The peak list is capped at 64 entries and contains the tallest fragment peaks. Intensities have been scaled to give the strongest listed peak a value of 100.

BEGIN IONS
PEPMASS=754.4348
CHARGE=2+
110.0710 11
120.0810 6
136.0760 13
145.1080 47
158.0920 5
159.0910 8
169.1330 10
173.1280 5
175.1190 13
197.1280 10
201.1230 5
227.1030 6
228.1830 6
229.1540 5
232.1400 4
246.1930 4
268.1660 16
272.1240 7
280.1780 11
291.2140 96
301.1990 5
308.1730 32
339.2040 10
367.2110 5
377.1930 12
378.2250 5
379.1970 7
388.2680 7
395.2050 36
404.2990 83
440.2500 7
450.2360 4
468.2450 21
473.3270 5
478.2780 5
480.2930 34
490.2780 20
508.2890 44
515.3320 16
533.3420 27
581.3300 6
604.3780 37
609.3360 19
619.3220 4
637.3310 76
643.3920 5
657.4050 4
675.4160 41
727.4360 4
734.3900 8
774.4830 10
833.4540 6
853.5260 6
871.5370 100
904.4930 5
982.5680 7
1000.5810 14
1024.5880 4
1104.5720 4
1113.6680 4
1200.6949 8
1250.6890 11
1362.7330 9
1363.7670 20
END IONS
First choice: [+144.1021]-YSLEPVAAELK[+144.1021] - confident
Modified residues: an iTRAQ 4-plex tag on the N-terminus and an iTRAQ 4-plex tag on K11 | Error: +0.9 ppm | Share of listed intensity explained: 85% | Source protein: Phosphoglycerate kinase 1 (Pgk1, P09411) | Position in protein: 76-86 | Organism: Mus musculus | Residues whose order the peaks leave open: none
Fragment annotation: 136.0760 = imm. Y, 145.1080 = whole tag, 169.1330 = internal PV-CO, 173.1280 = internal SL-CO, 197.1280 = internal PV, 201.1230 = internal SL, 227.1030 = internal EP, 268.1660 = internal PVA, 272.1240 = internal AAE, 280.1780 = a1, 291.2140 = y1, 308.1730 = b1, 339.2040 = internal PVAA, 367.2110 = a2, 377.1930 = b2-H2O, 395.2050 = b2, 404.2990 = y2, 468.2450 = internal PVAAE, 480.2930 = a3, 490.2780 = b3-H2O, 508.2890 = b3, 515.3320 = y3-H2O, 533.3420 = y3, 581.3300 = internal PVAAEL, 604.3780 = y4, 609.3360 = a4, 619.3220 = b4-H2O, 637.3310 = b4, 657.4050 = y5-H2O, 675.4160 = y5, 734.3900 = b5, 774.4830 = y6, 833.4540 = b6, 853.5260 = y7-H2O, 871.5370 = y7, 904.4930 = b7, 982.5680 = y8-H2O, 1000.5810 = y8, 1104.5720 = b9, 1113.6680 = y9, 1200.6949 = y10

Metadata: The biological source of the sample is Mus musculus. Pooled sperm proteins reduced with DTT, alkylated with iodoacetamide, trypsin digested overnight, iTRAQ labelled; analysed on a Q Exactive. Sample details: material: sperm; itraq mix: Cmtm4 knockout and wild type. Digestion was done with trypsin. Acquisition was done on Q Exactive.